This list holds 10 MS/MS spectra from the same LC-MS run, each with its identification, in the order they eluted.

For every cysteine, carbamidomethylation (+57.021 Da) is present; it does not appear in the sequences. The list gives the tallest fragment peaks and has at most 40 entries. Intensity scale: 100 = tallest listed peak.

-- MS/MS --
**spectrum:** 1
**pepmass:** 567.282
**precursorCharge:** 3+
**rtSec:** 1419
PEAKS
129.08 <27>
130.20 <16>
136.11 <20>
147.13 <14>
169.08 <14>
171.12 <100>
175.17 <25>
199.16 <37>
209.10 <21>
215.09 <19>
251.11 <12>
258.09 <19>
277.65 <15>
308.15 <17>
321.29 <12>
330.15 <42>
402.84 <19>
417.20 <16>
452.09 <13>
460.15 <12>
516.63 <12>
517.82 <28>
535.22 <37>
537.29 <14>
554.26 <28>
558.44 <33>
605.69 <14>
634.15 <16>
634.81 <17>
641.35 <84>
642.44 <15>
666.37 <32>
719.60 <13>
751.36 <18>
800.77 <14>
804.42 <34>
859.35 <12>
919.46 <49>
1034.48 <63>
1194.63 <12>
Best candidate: VVVAHGQM[+15.9949]NEETLEK (prob. 90%)
Ions assigned: 147.13 y1; 1194.63 y10; 666.37 y11^2; 751.36 y13^2; 800.77 y14^2; 199.16 b2; 605.69 b11^2; 129.08 y1-18; 258.09 y2-18; 171.12 a2

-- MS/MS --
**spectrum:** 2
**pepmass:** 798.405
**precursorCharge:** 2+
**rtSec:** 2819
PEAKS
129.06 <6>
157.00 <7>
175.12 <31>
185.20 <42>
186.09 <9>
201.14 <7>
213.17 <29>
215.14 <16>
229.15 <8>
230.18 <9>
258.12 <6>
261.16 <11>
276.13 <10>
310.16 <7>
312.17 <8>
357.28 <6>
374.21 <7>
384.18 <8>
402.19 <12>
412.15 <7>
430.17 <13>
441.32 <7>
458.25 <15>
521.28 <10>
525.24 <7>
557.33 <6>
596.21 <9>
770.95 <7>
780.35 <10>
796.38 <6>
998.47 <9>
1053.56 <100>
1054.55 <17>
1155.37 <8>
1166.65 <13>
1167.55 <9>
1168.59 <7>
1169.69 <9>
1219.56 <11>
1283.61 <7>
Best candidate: GSEGVIPAAEQVPGER (prob. 90%)
Ions assigned: 175.12 y1; 458.25 y4; 557.33 y5; 1053.56 y10; 1166.65 y11; 430.17 b5; 441.32 y4-17; 796.38 y7-18; 412.15 b5-18; 525.24 b6-18; 402.19 a5; 1054.55 y10+i; 1167.55 y11+i

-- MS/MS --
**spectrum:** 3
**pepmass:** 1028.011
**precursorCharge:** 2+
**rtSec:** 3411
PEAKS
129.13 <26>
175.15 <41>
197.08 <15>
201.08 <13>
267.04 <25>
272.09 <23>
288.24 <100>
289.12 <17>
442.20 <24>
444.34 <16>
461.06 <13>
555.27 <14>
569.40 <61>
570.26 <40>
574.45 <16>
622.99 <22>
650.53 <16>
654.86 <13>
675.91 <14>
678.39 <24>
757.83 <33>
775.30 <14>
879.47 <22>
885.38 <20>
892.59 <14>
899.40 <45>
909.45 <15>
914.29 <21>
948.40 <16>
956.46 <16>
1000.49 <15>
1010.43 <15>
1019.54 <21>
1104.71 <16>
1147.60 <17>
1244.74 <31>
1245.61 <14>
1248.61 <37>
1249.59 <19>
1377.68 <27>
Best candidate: AAELGVHETFTPEQAADLR (prob. 99%)
Ions assigned: 175.15 y1; 288.24 y2; 899.40 y8; 1000.49 y9; 1147.60 y10; 574.45 y10^2; 1248.61 y11; 1377.68 y12; 757.83 y13^2; 892.59 y16^2; 272.09 b3; 442.20 b5; 678.39 b7; 1249.59 y11+i

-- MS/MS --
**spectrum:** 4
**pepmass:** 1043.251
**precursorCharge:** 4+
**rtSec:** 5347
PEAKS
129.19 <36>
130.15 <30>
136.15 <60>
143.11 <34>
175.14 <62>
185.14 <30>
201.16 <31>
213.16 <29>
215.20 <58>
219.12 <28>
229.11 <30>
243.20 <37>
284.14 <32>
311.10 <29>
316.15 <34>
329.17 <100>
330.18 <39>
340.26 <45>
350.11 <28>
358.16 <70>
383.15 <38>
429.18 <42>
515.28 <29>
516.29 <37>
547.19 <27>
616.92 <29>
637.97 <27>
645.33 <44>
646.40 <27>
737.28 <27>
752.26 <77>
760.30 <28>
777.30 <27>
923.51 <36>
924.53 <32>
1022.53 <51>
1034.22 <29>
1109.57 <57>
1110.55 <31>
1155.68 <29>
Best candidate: LEDALSGASVEHTIEFYPAGHGFAVPDHLSVYDEAAAQR (prob. 90%)
Ions assigned: 175.14 y1; 516.29 y5; 645.33 y6; 760.30 y7; 923.51 y8; 1022.53 y9; 1109.57 y10; 243.20 b2; 358.16 b3; 429.18 b4; 215.20 a2; 777.30 b15^2 or y14-18^2; 136.15 imm. Y; 1110.55 y10+i

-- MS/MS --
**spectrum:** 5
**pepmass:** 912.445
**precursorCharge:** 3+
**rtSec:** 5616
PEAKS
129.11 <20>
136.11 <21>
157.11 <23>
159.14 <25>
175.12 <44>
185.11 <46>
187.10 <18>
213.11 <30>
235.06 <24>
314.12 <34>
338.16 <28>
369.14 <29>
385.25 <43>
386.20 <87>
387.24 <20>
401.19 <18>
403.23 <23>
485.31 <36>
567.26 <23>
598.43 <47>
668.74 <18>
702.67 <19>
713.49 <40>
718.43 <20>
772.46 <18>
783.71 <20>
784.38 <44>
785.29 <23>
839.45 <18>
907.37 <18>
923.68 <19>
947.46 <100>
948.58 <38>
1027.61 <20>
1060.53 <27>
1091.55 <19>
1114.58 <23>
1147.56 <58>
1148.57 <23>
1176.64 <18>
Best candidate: TM[+15.9949]KDGEGEGVAPTDALSIYADLVPNR (prob. 90%)
Ions assigned: 175.12 y1; 386.20 y3; 485.31 y4; 598.43 y5; 713.49 y6; 784.38 y7; 947.46 y8; 1060.53 y9; 1147.56 y10; 1091.55 b11; 702.67 b14^2; 157.11 y1-18; 369.14 y3-17; 136.11 imm. Y; 387.24 y3+i; 785.29 y7+i; 948.58 y8+i; 1148.57 y10+i

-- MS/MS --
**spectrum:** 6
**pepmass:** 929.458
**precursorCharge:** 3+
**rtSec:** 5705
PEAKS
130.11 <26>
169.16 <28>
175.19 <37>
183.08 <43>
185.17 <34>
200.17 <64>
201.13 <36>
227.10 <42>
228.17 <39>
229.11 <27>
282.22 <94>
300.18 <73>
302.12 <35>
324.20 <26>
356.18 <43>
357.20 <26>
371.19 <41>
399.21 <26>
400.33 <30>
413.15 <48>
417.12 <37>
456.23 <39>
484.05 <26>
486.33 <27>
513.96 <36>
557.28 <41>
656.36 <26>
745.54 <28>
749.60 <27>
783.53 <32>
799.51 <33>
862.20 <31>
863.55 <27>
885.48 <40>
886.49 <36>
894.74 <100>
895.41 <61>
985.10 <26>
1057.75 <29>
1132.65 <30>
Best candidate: VSLVADADDIPEEGSGVVTMMTLHTAK (prob. 90%)
Ions assigned: 456.23 y4; 1132.65 y10; 894.74 y17^2; 300.18 b3; 399.21 b4; 656.36 b7; 749.60 b15^2; 130.11 y1-17; 169.16 b2-18; 282.22 b3-18; 200.17 y2-18 or b4^2

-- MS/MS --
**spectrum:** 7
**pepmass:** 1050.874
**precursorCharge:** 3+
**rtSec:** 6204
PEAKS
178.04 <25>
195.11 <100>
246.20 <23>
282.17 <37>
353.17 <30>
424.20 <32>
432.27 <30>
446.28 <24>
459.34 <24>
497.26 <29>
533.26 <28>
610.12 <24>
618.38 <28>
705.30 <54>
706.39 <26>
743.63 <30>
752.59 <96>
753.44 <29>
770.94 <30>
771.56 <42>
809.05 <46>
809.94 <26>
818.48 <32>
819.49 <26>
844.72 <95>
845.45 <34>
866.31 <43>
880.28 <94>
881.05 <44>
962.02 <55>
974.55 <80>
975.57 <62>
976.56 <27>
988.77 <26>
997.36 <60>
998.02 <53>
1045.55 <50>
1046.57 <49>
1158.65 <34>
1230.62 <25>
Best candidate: GHSAAETIVAGHSVGEIAAYAIAGVISADDAVK (prob. 99%)
Ions assigned: 246.20 y2; 432.27 y4; 618.38 y6; 705.30 y7; 818.48 y8; 459.34 y9^2; 974.55 y10; 1045.55 y11; 1158.65 y12; 195.11 b2; 282.17 b3; 353.17 b4; 424.20 b5; 866.31 b9; 610.12 b13^2; 752.59 b16^2; 809.05 b17^2; 844.72 b18^2; 880.28 b19^2; 997.36 b21^2; 845.45 b27^3; 178.04 b2-17; 706.39 y7+i; 975.57 y10+i

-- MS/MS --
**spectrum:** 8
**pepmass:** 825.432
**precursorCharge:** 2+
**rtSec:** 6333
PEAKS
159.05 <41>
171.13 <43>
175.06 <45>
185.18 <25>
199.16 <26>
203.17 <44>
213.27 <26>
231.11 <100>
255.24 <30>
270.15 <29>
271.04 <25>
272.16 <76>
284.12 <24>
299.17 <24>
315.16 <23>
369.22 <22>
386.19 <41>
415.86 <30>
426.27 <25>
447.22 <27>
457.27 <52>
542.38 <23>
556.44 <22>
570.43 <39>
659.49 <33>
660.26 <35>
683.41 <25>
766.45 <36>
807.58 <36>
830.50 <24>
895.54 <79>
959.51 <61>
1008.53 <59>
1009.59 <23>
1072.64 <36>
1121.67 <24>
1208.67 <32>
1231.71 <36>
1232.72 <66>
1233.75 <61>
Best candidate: TEFSLLEM[+15.9949]LIANPR (prob. 99%)
Ions assigned: 175.06 y1; 272.16 y2; 386.19 y3; 457.27 y4; 570.43 y5; 683.41 y6; 830.50 y7; 415.86 y7^2; 959.51 y8; 1072.64 y9; 231.11 b2; 255.24 y2-17; 369.22 y3-17; 447.22 b4-18; 203.17 a2

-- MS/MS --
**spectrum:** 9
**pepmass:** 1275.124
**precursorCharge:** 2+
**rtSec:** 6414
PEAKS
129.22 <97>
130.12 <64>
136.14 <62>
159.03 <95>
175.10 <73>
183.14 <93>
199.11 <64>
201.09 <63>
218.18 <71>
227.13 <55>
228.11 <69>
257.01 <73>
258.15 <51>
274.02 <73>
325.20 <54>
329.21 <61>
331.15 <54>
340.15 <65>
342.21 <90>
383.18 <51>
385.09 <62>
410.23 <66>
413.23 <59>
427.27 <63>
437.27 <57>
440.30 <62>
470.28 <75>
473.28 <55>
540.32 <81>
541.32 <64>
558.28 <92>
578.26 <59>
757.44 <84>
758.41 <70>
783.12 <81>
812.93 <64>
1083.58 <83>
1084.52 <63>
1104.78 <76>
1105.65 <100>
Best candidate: GEPTPEDGYAGDYIVDIAQQVIAK (prob. 90%)
Ions assigned: 218.18 y2; 331.15 y3; 558.28 y5; 757.44 y7; 385.09 b4; 783.12 b8; 540.32 y5-18; 159.03 a2; 136.14 imm. Y

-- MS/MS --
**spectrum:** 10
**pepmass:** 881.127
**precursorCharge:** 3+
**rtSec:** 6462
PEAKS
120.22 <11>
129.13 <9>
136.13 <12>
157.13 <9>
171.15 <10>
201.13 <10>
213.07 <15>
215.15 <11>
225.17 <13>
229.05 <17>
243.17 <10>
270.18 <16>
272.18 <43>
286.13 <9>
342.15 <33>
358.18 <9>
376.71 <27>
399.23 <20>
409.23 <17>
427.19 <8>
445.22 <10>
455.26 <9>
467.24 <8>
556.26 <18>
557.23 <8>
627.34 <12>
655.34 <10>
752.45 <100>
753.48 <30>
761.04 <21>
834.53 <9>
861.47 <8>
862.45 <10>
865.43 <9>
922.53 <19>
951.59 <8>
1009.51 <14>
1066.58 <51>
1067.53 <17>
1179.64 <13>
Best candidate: LGVELDLFSFPDELGSGLPVFHPR (prob. 99%)
Ions assigned: 272.18 y2; 409.23 y3; 556.26 y4; 655.34 y5; 752.45 y6; 376.71 y6^2; 865.43 y7; 922.53 y8; 1009.51 y9; 1066.58 y10; 1179.64 y11; 761.04 y14^2; 834.53 y15^2; 951.59 y17^2; 171.15 b2; 270.18 b3; 399.23 b4; 627.34 b6; 157.13 y1-18; 120.22 imm. F; 557.23 y4+i; 753.48 y6+i; 1067.53 y10+i

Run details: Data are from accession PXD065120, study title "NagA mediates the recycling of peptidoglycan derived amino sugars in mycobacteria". This sample is of Mycolicibacterium smegmatis origin. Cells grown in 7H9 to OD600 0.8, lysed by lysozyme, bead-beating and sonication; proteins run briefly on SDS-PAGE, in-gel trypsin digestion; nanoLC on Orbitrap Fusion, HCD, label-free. Recorded for this sample: material: whole cells; medium: Middlebrook 7H9; time: mid-exponential phase (OD600 0.8); genotype: nagA deletion mutant. The proteins were cleaved with trypsin. Data were collected on Orbitrap Fusion. MS2 resolution: low (0.5 m/z tolerance).